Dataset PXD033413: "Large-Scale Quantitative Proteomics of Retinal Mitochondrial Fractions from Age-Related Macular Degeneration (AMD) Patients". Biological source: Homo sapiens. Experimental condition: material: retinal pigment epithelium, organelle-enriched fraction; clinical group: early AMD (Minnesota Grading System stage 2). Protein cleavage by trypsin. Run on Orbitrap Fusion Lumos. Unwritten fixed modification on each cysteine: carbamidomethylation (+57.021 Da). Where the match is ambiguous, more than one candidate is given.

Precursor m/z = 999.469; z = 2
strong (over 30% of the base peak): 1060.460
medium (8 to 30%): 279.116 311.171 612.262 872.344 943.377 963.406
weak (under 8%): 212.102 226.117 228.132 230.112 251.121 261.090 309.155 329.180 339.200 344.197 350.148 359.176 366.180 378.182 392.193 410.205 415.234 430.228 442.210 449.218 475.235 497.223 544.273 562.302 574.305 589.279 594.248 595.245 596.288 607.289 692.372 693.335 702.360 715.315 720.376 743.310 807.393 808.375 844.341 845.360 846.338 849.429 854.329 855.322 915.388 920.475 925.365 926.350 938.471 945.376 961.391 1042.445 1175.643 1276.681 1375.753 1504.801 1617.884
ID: FMVQTIFAPPNTSDMEAV
Assignment confidence: good, 90%
Modified residues: none
Formula: C89H136N20O28S2
Neutral mass: 1996.923 Da
Peptide ends: one end was not made by the enzyme
Explained peaks:
251.121  a2
279.116  b2
309.155  internal PPN
311.171  internal VQT-H2O
329.180  internal VQT
359.176  internal MVQ
378.182  b3
410.205  internal PPNT
589.279  b5-H2O
607.289  b5
612.262  internal PPNTSD
702.360  b6-H2O
720.376  b6
849.429  b7-H2O
920.475  b8-H2O
938.471  b8
963.406  y9
1042.445  y10-H2O
1060.460  y10